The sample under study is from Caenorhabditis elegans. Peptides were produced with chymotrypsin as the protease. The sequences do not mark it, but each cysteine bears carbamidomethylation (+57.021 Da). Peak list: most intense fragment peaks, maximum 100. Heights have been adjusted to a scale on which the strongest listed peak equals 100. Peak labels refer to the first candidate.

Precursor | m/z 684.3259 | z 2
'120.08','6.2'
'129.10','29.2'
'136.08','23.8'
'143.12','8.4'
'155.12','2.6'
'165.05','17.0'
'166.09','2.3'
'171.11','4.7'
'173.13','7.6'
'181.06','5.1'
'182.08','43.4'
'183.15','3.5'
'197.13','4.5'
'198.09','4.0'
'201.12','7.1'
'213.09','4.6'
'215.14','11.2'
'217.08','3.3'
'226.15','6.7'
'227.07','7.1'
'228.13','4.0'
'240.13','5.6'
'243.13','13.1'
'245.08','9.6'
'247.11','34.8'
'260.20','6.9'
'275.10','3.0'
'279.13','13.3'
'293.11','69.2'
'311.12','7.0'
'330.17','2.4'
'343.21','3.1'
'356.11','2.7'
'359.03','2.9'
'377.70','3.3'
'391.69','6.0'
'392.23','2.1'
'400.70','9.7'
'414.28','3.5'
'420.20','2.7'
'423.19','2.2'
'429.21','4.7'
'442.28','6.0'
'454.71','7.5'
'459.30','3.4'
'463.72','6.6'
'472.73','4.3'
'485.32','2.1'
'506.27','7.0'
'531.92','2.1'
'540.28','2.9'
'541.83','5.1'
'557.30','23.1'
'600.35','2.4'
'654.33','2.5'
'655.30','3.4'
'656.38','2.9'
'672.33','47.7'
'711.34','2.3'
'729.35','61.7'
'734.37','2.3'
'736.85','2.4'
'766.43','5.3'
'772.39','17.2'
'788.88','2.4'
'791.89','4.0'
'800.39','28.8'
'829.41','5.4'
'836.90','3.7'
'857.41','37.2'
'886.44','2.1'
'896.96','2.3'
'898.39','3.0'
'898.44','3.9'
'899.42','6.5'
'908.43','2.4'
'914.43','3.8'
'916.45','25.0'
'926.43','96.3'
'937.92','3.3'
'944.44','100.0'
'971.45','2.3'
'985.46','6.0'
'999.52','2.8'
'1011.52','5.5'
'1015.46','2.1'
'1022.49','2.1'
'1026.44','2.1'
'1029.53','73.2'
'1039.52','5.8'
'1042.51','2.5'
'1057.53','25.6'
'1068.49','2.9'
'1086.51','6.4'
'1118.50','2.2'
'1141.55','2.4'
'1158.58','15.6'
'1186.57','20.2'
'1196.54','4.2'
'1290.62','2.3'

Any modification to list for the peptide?
Negative.

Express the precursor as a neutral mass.
The calculation (m/z − 1.00728) × 2 returns 1366.637 Da.

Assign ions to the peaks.
182.08 = y1+ +Y, 311.12 = y2+ +E, 343.21 = b3+ +RVS, 442.28 = b4+ +V, 557.30 = b5+ +D, 672.33 = b6+ +D, 729.35 = b7+ +G, 800.39 = b8+ +A, 400.70 = b8++, 857.41 = b9+ +G, 429.21 = b9++, 944.44 = b10+ +S, 472.73 = b10++, 1057.53 = b11+ +I, 1186.57 = b12+ +E, 293.11 = y2-H2O+, 540.28 = b5-NH3+, 654.33 = b6-H2O+, 655.30 = b6-NH3+, 711.34 = b7-H2O+, 391.69 = b8-H2O++, 420.20 = b9-H2O++, 926.43 = b10-H2O+, 463.72 = b10-H2O++, 1039.52 = b11-H2O+, 414.28 = a4+, 772.39 = a8+, 829.41 = a9+, 916.45 = a10+, 1029.53 = a11+, 1158.58 = a12+, 173.13 = SI-CO internal, 201.12 = SI internal, 215.14 = IE-CO internal, 243.13 = IE internal, 330.17 = SIE internal, 136.08 = Imm-Y

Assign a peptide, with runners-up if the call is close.
1) RVSVDDGAGSIEY - 0.99

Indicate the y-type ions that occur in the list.
y1 and y2.

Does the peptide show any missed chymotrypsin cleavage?
No site was missed.